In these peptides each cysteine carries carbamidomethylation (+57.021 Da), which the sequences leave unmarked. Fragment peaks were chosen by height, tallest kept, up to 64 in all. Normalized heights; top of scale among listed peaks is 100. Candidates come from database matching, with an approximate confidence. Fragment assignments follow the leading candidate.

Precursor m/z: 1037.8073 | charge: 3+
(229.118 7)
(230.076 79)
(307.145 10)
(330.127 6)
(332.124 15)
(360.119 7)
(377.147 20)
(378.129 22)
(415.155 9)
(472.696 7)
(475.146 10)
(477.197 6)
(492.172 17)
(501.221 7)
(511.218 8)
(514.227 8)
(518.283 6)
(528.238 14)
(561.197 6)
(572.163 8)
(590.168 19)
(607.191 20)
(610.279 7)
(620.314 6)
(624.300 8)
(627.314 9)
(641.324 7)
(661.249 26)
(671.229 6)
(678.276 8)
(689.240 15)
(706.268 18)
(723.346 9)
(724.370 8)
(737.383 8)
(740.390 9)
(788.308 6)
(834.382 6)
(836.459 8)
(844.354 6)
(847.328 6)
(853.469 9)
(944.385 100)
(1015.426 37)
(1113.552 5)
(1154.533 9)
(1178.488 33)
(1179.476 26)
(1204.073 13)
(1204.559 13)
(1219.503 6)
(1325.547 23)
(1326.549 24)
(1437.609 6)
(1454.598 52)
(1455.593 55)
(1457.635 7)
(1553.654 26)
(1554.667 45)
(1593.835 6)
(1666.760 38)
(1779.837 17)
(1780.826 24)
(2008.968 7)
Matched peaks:
* 307.145 = y2 +CK
* 501.221 = y4 +GH
* 661.249 = y5 +C
* 847.328 = y6 +W
* 944.385 = y7 +P
* 472.696 = y7++
* 1015.426 = y8 +A
* 1178.488 = y9 +Y
* 1325.547 = y10 +F
* 1454.598 = y11 +E
* 1553.654 = y12 +V
* 1666.760 = y13 +L
* 1779.837 = y14 +I
* 230.076 = b2 +DN
* 377.147 = b3 +F
* 492.172 = b4 +D
* 607.191 = b5 +D
* 706.268 = b6 +V
* 1219.503 = b11
* 360.119 = b3-NH3
* 475.146 = b4-NH3
* 590.168 = b5-NH3
* 689.240 = b6-NH3
* 788.308 = b7-NH3
* 678.276 = a6
* 229.118 = int(DI)
* 330.127 = int(DDV)
* 378.129 = int(FDD)
* 415.155 = int(NNAD)
* 477.197 = int(FDDV)
* 511.218 = int(EFYA)
* 1326.549 = y10 13C
* 1455.593 = y11 13C
* 1554.667 = y12 13C
* 1780.826 = y14 13C
Top candidate: DNFDDVVNNADIILVEFYAPWCGHCK
Conf.: 0.90
Could also be: -
Mods: only the fixed ones; Calculated mass: 3110.3902 Da; Precursor error: +3.2 ppm; Matched intensity: 76%; Bond coverage: 18 of 25

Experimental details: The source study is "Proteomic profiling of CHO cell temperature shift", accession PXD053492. Organism(s): Cricetulus griseus. The sample: strain: CHO-K1 (monoclonal antibody producing); material: cells; medium: SFM-II; treatment: 37 °C (no shift). The protein sample was treated with trypsin for digestion. MS instrument: Orbitrap Eclipse | fragmentation: HCD.